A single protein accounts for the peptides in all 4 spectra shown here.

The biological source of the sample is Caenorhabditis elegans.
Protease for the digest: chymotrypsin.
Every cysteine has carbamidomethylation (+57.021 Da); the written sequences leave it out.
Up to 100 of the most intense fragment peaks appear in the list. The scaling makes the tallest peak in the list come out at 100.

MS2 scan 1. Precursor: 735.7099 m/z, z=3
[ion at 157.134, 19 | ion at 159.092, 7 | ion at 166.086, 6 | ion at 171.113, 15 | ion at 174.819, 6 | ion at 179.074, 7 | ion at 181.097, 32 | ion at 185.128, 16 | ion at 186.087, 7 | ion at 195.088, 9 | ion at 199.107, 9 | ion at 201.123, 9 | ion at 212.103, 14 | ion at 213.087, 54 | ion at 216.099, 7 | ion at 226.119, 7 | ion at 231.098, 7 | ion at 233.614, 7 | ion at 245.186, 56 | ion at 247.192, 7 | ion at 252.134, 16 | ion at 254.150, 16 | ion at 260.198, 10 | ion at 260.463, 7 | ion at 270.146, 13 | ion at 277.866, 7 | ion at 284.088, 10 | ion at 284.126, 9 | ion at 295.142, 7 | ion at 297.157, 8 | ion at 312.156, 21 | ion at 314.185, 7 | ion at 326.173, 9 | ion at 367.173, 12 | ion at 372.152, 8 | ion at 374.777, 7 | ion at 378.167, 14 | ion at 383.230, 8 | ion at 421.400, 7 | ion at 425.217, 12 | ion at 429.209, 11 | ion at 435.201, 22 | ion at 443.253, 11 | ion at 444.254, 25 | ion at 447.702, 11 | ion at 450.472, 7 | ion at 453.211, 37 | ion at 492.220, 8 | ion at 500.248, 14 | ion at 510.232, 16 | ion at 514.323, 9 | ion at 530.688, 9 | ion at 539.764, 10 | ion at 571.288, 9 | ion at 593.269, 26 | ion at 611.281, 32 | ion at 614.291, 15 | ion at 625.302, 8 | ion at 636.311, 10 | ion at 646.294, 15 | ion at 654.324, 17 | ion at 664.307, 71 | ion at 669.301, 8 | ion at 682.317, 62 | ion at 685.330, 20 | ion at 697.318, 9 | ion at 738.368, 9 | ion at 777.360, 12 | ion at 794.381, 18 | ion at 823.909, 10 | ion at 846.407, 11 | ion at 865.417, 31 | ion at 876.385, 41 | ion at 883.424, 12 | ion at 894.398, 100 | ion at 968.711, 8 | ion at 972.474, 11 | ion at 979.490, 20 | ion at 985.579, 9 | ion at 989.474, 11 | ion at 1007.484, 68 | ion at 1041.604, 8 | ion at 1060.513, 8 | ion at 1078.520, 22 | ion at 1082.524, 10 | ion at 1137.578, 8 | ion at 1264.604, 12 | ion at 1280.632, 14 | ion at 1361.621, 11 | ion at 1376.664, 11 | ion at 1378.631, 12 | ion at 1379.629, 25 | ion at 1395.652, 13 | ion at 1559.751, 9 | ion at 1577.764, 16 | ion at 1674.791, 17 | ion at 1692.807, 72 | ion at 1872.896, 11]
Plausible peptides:
- ESVHGTAPDIAGQDKANPTALL (0.99)
Explained peaks: 157.134 [int(IA-CO)]; 171.113 [int(PT-CO)]; 181.097 [int(PT-H2O)]; 185.128 [int(IA)]; 186.087 [int(GQ)]; 195.088 [int(HG)]; 199.107 [int(PT)]; 212.103 [int(NP)]; 213.087 [int(PD)]; 245.186 [y2]; 252.134 [int(TAP-H2O)]; 270.146 [int(TAP)]; 284.126 [int(APD)]; 314.185 [int(KAN)]; 326.173 [int(PDI)]; 367.173 [int(HGTA)]; 372.152 [int(AGQD)]; 383.230 [int(PTAL)]; 425.217 [a4]; 429.209 [int(GQDK)]; 435.201 [b4-H2O]; 447.702 [b9^2+]; 453.211 [b4]; 492.220 [b5-H2O]; 510.232 [b5]; 514.323 [y5]; 539.764 [b11^2+]; 593.269 [b6-H2O]; 611.281 [b6]; 654.324 [a7]; 664.307 [b7-H2O]; 682.317 [b7]; 846.407 [b17^2+]; 876.385 [b9-H2O]; 894.398 [b9]; 979.490 [a10]; 989.474 [b10-H2O]; 1007.484 [b10]; 1060.513 [b11-H2O]; 1078.520 [b11]; 1378.631 [b14]; 1559.751 [b16-H2O]; 1577.764 [b16]; 1674.791 [b17-NH3]

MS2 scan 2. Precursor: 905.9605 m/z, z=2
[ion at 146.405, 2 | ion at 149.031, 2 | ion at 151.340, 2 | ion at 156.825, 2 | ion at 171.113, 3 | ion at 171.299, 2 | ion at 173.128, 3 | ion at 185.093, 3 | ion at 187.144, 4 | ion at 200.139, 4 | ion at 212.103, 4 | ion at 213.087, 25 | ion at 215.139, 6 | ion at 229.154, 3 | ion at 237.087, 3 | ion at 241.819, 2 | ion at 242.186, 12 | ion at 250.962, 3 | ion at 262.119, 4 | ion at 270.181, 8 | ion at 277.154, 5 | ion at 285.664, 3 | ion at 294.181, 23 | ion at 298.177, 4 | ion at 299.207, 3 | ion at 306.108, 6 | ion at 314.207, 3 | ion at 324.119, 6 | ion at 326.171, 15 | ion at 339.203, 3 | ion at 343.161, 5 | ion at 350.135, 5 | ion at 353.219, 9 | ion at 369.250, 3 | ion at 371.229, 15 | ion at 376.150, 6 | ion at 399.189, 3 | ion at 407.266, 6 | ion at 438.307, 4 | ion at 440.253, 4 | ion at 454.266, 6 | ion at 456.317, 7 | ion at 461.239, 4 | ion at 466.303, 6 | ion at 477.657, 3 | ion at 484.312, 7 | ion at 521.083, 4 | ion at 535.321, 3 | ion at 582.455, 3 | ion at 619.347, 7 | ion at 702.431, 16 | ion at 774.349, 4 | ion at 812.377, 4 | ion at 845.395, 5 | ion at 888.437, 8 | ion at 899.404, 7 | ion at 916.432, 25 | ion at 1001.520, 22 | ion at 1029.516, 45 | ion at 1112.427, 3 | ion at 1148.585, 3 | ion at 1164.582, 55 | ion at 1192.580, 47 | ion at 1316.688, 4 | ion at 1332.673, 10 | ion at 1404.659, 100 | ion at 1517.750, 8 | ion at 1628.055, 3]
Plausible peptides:
- SICREQAALYPDIKF (0.99)
Explained peaks: 173.128 [a2]; 185.093 [int(PD-CO)]; 213.087 [int(PD)]; 242.186 [int(IK)]; 277.154 [y2-NH3]; 294.181 [y2]; 326.171 [int(PDI)]; 376.150 [int(YPD)]; 407.266 [y3]; 454.266 [int(PDIK)]; 619.347 [y5]; 845.395 [b7]; 888.437 [a8]; 899.404 [b8-NH3]; 916.432 [b8]; 1001.520 [a9]; 1029.516 [b9]; 1164.582 [a10]; 1192.580 [b10]; 1404.659 [b12]; 1517.750 [b13]

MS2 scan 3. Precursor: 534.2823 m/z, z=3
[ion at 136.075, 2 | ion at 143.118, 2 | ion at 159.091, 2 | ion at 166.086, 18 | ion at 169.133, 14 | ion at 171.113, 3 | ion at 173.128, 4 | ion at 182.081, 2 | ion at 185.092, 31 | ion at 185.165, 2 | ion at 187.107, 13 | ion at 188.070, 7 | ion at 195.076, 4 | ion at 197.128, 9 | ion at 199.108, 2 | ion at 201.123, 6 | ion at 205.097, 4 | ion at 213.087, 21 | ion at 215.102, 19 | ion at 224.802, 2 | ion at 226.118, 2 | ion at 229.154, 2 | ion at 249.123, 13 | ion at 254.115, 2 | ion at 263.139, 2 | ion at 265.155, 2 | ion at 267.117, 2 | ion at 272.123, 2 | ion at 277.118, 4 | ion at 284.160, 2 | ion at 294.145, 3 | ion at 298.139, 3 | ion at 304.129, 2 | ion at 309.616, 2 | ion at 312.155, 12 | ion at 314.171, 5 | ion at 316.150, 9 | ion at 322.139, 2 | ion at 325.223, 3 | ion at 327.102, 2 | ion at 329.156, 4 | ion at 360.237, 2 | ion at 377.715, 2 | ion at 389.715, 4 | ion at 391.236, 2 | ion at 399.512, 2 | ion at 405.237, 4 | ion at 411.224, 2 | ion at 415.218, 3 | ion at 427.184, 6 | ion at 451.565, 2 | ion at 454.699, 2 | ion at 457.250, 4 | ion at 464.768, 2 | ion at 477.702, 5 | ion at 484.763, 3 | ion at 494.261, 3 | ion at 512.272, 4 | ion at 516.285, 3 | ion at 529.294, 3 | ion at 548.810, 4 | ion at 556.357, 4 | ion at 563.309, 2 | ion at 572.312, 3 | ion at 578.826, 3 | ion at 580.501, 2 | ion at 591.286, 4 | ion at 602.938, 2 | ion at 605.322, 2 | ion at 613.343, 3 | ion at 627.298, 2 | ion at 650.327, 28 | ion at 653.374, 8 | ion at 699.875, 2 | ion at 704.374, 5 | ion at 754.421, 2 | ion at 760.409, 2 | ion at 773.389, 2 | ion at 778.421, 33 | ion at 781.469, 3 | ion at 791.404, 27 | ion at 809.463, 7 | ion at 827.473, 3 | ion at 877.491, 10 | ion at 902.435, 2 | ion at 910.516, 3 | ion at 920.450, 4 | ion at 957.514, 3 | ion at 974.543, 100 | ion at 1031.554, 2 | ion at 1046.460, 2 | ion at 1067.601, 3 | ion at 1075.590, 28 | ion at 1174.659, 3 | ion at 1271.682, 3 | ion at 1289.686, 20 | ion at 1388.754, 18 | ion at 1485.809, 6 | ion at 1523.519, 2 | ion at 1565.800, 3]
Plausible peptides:
- DPVDVTPVKGRDGVF (0.99)
Explained peaks: 166.086 [y1]; 169.133 [int(PV-CO)]; 171.113 [int(TP-CO)]; 173.128 [int(VT-CO)]; 185.092 [a2]; 187.107 [int(VD-CO)]; 195.076 [b2-H2O]; 197.128 [int(PV)]; 199.108 [int(TP)]; 201.123 [int(VT)]; 213.087 [b2]; 215.102 [int(VD)]; 265.155 [y2]; 272.123 [int(DGV)]; 284.160 [a3]; 294.145 [b3-H2O]; 298.139 [int(DVT-H2O)]; 312.155 [b3]; 314.171 [int(VDV)]; 316.150 [int(DVT)]; 325.223 [int(PVK)]; 329.156 [int(GRD)]; 389.715 [y7^2+]; 411.224 [int(PVDV)]; 415.218 [int(VDVT)]; 427.184 [b4]; 457.250 [int(KGRD)]; 512.272 [int(PVDVT)]; 529.294 [y10-H2O^2+]; 578.826 [y11-H2O^2+]; 627.298 [b6]; 650.327 [y6]; 653.374 [int(PVKGRD)]; 760.409 [y7-H2O]; 778.421 [y7]; 877.491 [y8]; 957.514 [y9-NH3]; 974.543 [y9]; 1075.590 [y10]; 1174.659 [y11]; 1271.682 [y12-H2O]; 1289.686 [y12]; 1388.754 [y13]; 1485.809 [y14]

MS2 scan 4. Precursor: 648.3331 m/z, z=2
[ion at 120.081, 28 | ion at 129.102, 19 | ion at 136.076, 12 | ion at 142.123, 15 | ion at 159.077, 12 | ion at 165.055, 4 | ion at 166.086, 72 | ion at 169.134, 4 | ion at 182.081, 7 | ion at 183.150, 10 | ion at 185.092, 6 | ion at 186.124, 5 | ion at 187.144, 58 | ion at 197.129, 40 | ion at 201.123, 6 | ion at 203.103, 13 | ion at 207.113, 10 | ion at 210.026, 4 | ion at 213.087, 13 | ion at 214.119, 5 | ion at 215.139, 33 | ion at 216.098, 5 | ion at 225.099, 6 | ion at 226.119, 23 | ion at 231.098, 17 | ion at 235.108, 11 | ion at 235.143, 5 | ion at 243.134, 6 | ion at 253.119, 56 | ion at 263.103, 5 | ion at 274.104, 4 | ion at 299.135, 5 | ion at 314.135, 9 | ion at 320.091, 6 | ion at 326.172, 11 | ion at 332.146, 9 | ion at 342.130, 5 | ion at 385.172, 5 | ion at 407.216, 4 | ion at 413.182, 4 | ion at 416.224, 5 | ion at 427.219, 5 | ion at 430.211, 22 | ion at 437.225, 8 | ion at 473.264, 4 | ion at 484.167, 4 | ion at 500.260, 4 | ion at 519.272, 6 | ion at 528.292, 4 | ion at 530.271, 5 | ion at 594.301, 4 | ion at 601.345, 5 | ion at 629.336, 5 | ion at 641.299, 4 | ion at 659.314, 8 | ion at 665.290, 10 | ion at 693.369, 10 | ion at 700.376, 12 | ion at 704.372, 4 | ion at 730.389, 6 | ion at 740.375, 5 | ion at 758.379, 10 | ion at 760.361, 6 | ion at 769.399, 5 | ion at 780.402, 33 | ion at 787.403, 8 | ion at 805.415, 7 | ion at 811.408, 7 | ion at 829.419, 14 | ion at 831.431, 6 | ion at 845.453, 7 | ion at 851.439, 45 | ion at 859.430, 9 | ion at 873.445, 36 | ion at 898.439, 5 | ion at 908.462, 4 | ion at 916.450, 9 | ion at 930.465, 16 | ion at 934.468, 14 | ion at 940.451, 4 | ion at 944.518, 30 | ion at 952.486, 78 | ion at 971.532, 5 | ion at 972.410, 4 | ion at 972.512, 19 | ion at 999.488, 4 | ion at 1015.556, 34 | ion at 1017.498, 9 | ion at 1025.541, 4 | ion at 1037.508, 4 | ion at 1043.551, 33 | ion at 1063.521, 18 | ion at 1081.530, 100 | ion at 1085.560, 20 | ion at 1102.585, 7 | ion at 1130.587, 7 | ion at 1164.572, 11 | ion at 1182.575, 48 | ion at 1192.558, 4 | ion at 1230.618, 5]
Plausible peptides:
- ITETASRNVASF (0.99)
Explained peaks: 120.081 [imm. F]; 159.077 [int(AS)]; 166.086 [y1]; 186.124 [int(NV-CO)]; 187.144 [a2]; 197.129 [b2-H2O]; 203.103 [int(TE-CO)]; 213.087 [int(TE-H2O)]; 214.119 [int(NV)]; 215.139 [b2]; 231.098 [int(TE)]; 235.108 [y2-H2O]; 253.119 [y2]; 314.135 [int(TET-H2O)]; 326.172 [b3-H2O]; 332.146 [int(TET)]; 416.224 [int(TASR)]; 427.219 [b4-H2O]; 437.225 [b8^2+]; 693.369 [y6]; 780.402 [y7]; 845.453 [a8]; 851.439 [y8]; 873.445 [b8]; 934.468 [y9-H2O]; 944.518 [a9]; 952.486 [y9]; 972.512 [b9]; 1015.556 [a10]; 1025.541 [b10-H2O]; 1043.551 [b10]; 1063.521 [y10-H2O]; 1081.530 [y10]; 1102.585 [a11]; 1130.587 [b11]; 1164.572 [y11-H2O]; 1182.575 [y11]

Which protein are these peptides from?
Probable isocitrate dehydrogenase [NAD] subunit alpha, mitochondrial (idha-1, Q93714).

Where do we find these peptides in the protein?
DPVDVTPVKGRDGVF (57-71), ITETASRNVASF (164-175), SICREQAALYPDIKF (206-220), ESVHGTAPDIAGQDKANPTALL (279-300).

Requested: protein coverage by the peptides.
18%, that is 64 of 358 residues.